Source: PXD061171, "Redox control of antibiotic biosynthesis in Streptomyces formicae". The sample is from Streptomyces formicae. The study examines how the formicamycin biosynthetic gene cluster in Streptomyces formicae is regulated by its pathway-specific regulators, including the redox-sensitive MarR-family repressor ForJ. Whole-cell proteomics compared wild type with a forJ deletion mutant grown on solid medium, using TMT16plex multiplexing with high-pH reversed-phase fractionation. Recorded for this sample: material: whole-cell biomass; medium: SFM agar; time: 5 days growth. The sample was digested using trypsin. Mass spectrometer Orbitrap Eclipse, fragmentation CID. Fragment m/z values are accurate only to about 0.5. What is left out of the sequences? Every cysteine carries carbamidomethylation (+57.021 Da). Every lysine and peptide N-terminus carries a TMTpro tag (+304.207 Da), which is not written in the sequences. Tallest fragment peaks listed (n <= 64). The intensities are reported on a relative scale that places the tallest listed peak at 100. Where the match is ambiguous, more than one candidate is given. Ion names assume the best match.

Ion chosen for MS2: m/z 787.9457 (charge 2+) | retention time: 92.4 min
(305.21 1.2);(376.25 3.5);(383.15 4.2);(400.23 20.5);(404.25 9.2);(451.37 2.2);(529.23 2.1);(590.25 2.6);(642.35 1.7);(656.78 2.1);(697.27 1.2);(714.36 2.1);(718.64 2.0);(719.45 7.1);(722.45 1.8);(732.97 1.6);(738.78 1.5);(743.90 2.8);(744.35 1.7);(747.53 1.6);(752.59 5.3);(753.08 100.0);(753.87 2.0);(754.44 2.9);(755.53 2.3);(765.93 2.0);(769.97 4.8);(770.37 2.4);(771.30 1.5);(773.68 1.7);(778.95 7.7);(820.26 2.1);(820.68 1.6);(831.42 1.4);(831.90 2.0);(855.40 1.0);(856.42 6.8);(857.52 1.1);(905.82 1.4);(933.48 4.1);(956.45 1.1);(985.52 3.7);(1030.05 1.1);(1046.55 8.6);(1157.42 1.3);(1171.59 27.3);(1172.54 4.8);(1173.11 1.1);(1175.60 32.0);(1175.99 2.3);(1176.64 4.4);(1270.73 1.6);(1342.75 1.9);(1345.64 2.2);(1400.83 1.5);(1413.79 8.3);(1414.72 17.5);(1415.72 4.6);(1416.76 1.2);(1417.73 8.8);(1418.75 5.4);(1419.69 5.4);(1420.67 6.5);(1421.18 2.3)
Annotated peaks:
m/z 400.23: y4
m/z 529.23: y5
m/z 856.42: y8
m/z 985.52: y9
m/z 1171.59: y10
m/z 404.25: b1
m/z 590.25: b2
m/z 719.45: b3
m/z 933.48: b5
m/z 1046.55: b6
m/z 1175.60: b7
m/z 383.15: y4-NH3
m/z 376.25: a1
m/z 778.95: precursor-H2O++
m/z 857.52: y8 iso1
m/z 1172.54: y10 iso1
Peptide candidates: {"VWETLLEPGAR": 0.99}
PTMs: only the fixed ones
Precursor error: -1.3 ppm
Bond coverage: 6 of 10
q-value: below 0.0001
Organism: Streptomyces formicae
Measured neutral mass: 1573.877 Da